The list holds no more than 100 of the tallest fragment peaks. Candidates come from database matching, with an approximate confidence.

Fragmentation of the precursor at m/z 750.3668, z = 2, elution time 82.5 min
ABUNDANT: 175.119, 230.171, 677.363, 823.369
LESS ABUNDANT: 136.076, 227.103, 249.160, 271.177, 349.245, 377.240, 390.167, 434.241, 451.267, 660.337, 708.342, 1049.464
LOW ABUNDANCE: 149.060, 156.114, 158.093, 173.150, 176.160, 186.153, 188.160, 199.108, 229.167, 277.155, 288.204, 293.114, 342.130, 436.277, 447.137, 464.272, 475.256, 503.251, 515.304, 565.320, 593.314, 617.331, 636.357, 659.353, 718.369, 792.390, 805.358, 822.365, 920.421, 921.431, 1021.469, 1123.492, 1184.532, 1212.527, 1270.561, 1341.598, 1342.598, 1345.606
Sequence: [+229.1629]-FSEDDPEYLR (confidence 0.99)
Mods: a TMT 6/10/11-plex tag on the N-terminus; Precursor error: +3.2 ppm; Explained intensity: 92%; Backbone bonds with an ion: 9 of 9; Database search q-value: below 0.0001; From protein: Beta-adducin (Add2, Q9QYB8); Measured neutral mass: 1498.719 Da; Order taken from the database: none
Peak annotations: {"imm Y": 136.076, "y1-NH3": 158.093, "y1": 175.119, "int. PE-CO": 199.108, "int. PE": 227.103, "cleaved tag": 230.171, "int. YL-CO": 249.160, "y2-NH3": 271.177, "int. YL": 277.155, "y2": 288.204, "int. EY": 293.114, "int. DPE": 342.130, "a1": 349.245, "b1": 377.240, "int. PEY": 390.167, "y3-NH3": 434.241, "a2": 436.277, "int. SEDD": 447.137, "y3": 451.267, "b2": 464.272, "int. PEYL": 503.251, "a3": 565.320, "b3": 593.314, "y5-H2O": 659.353, "y5-NH3": 660.337, "y5": 677.363, "b4": 708.342, "y6": 792.390, "b5-H2O": 805.358, "b5": 823.369, "b6": 920.421, "a7": 1021.469, "b7": 1049.464, "y9": 1123.492, "a8": 1184.532, "b8": 1212.527}

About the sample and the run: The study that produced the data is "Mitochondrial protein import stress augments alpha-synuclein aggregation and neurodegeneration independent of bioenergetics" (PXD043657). Sample species: Mus musculus. Experimental condition: material: spinal cord, Triton X-100 insoluble fraction; extract: 0.5% Triton X-100 insoluble fraction. The protein sample was treated with trypsin for digestion. Mass spectrometer: Orbitrap Fusion Lumos.